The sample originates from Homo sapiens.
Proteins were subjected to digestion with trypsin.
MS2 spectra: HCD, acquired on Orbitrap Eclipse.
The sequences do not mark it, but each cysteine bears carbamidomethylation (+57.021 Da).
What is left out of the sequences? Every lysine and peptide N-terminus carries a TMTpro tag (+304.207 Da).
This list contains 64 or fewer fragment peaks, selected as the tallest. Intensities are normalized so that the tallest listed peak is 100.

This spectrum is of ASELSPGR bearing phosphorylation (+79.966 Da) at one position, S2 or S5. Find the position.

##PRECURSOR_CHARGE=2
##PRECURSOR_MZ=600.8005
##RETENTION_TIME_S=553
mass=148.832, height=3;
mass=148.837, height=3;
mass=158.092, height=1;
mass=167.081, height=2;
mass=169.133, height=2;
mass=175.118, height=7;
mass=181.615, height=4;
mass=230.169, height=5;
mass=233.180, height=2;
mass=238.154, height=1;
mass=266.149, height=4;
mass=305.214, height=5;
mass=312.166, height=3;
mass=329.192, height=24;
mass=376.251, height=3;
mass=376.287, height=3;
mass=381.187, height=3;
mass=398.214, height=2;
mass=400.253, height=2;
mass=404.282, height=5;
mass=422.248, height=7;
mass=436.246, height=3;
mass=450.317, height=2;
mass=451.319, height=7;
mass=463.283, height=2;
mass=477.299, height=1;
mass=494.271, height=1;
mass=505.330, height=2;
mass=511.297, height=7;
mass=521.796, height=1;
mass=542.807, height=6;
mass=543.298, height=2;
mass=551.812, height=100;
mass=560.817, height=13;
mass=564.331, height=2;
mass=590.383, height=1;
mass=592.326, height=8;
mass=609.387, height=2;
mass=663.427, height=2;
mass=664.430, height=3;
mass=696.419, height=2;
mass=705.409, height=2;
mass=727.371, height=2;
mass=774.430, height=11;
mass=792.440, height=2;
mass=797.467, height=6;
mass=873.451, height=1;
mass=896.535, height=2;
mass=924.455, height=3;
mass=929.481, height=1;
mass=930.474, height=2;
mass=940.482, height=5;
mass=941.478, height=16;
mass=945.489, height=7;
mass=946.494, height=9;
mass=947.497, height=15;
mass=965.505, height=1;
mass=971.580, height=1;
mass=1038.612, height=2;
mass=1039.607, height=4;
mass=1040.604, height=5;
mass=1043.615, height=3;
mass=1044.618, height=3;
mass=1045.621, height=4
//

Position of the modification: S5. Written out: ASELS(+79.97)PGR. The ion evidence from b2 at 463.283, b3 at 592.326 and b4 at 705.409 matches a modified S5 and not a modification on S2.

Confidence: 99%
Interpreted peaks: 158.092 (y1-17), 175.118 (y1), 305.214 (whole tag), 312.166 (y3-17), 329.192 (y3), 376.251 (b1), 398.214 (y4-98), 463.283 (b2), 511.297 (y5-98), 551.812 (parent-98(2+)), 564.331 (a3), 592.326 (b3), 705.409 (b4), 727.371 (y7-98), 774.430 (b5-98)